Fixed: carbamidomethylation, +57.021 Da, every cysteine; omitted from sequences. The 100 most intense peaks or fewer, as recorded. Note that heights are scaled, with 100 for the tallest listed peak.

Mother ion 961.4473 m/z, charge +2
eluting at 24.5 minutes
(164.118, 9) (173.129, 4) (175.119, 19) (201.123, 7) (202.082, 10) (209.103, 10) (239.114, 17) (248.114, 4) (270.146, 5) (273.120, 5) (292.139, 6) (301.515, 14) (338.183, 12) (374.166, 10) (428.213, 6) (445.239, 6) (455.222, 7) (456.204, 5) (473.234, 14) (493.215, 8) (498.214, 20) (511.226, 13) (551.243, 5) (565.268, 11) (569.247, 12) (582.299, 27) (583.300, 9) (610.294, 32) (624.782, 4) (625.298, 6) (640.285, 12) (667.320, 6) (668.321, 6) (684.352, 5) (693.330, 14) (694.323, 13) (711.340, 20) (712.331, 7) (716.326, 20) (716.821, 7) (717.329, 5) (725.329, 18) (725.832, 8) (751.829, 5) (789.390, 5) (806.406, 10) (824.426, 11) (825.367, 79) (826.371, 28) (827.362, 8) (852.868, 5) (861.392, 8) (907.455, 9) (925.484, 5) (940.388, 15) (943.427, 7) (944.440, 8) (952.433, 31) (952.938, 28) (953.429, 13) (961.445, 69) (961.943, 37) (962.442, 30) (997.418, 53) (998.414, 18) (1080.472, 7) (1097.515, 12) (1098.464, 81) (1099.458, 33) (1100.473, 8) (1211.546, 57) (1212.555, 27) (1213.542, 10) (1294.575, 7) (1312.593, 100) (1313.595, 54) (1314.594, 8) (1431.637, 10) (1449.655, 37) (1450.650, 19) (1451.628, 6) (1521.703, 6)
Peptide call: VTSNAHTLTGDGQAACYR, 99%
Modifications: only the fixed ones; Formula: C78H124N26O29S; Calculated mass: 1920.8748 Da; Precursor error: +2.7 ppm; Bond coverage: 13 of 17; Protein: Succinate dehydrogenase flavoprotein subunit (sdhA, A0ABY6ICP4); Position in protein: 211-228; Observed mass: 1920.880 Da; Order not shown by the fragments: V1-T2, S3-A5, G12-Q13
Peak annotations: 173.129 (a2), 175.119 (y1), 201.123 (b2), 202.082 (int(SN)), 209.103 (int(AH)), 239.114 (int(HT)), 270.146 (b3-H2O), 273.120 (int(SNA)), 338.183 (y2), 374.166 (int(TSNA)), 445.239 (a5), 455.222 (b5-H2O), 456.204 (b5-NH3), 473.234 (b5), 498.214 (y3), 551.243 (y4-H2O), 569.247 (y4), 582.299 (a6), 583.300 (a6 iso1), 610.294 (b6), 640.285 (y5), 668.321 (b14-H2O^2), 693.330 (b7-H2O), 694.323 (b7-NH3), 711.340 (b7), 716.326 (y13-H2O^2), 716.821 (y13-H2O^2 iso1), 717.329 (y13-H2O^2 iso2), 725.329 (y13^2), 725.832 (y13^2 iso1), 806.406 (b8-H2O), 824.426 (b8), 825.367 (y7), 826.371 (y7 iso1), 852.868 (y16-NH3^2), 861.392 (y16^2), 907.455 (b9-H2O), 925.484 (b9), 940.388 (y8), 952.433 (prec-H2O^2), 952.938 (prec-H2O^2 iso1), 961.445 (prec^2), 961.943 (prec^2 iso1), 962.442 (prec^2 iso2), 997.418 (y9), 998.414 (y9 iso1), 1097.515 (b11), 1098.464 (y10), 1099.458 (y10 iso1), 1211.546 (y11), 1212.555 (y11 iso1), 1294.575 (y12-H2O), 1312.593 (y12), 1313.595 (y12 iso1), 1314.594 (y12 iso2), 1431.637 (y13-H2O), 1449.655 (y13), 1450.650 (y13 iso1)

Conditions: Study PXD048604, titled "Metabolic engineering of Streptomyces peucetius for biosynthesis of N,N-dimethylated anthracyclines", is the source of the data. Species: Streptomyces peucetius subsp. caesius. Digestion of the proteins employed trypsin. Data were collected with HCD fragmentation on Q Exactive HF.